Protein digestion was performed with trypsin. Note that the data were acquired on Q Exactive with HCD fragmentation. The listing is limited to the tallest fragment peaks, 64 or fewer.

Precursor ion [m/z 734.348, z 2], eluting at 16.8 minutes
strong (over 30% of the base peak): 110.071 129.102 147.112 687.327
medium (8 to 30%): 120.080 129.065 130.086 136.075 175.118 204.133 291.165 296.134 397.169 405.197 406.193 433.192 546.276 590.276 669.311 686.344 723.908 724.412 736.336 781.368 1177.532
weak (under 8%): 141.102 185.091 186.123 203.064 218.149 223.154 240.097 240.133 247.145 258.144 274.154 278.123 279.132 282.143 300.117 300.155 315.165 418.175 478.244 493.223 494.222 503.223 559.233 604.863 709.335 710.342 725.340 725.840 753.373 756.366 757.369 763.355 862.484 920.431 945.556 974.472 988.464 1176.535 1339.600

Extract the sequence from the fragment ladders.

The precursor ion (m/z 734.348, charge 2+) has a neutral mass of 1466.681 Da.

y series, read from the C-terminus, beginning at water plus a proton (19.018):
y1 147.112: +128.094 = K
y2 204.133: +57.021 = G
y3 291.165: +87.032 = S
y4 406.193: +115.028 = a mass that would fit D
y5 493.223: +87.030 = S
y6 590.276: +97.053 = P
y7 687.327: +97.051 = P
y(n) 974.472: +287.145 = a gap consistent with M + R, or T + W
y(n) 1176.535: +202.063 = a gap consistent with A + M, or D + S
y(n) 1339.600: +163.065 = Y
Gap between the last y ion and the whole peptide (MH+): 128.09 = K

Here is the b series, read from the N-terminus and starting from a proton (1.007):
b(n) 494.222: +493.215 = a gap, left open
b(n) 781.368: +287.146 = a gap consistent with M + R, or T + W
b(n) 1177.532: +396.164 = a gap, left open
Last b ion to MH+ minus water: 272.15 = a gap, left open

Together the steps give KY<gap 202.063><gap 287.146>PPS<gap 115.028>SGK, with each open stretch written as its mass.

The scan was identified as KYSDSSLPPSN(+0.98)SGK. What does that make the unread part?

SD accounts for the 202.063 gap (calc. 202.059).
SSL accounts for the 287.146 gap (calc. 287.148).
N(+0.98) accounts for the 115.028 gap (calc. 115.027).
Its calculated mass is 1466.689 Da, and the precursor gives 1466.681.

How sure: 99%
What each peak is:
- y(1)-H2O, 129.102
- y(1)-NH3, 130.086
- imm. Y, 136.075
- y(1), 147.112
- y(2)-H2O, 186.123
- y(2), 204.133
- b(2)-H2O, 274.154
- int. PPS, 282.143
- y(3), 291.165
- int. PSN(+0.98), 300.117
- int. PPSN(+0.98), 397.169
- y(4), 406.193
- y(5), 493.223
- b(4), 494.222
- y(6), 590.276
- y(7)-H2O, 669.311
- y(7), 687.327
- p-H2O++, 725.340
- p-NH3++, 725.840
- a(7), 753.373
- b(7)-H2O, 763.355
- b(7), 781.368
- y(10), 974.472
- y(12), 1176.535
- b(11), 1177.532
- y(13), 1339.600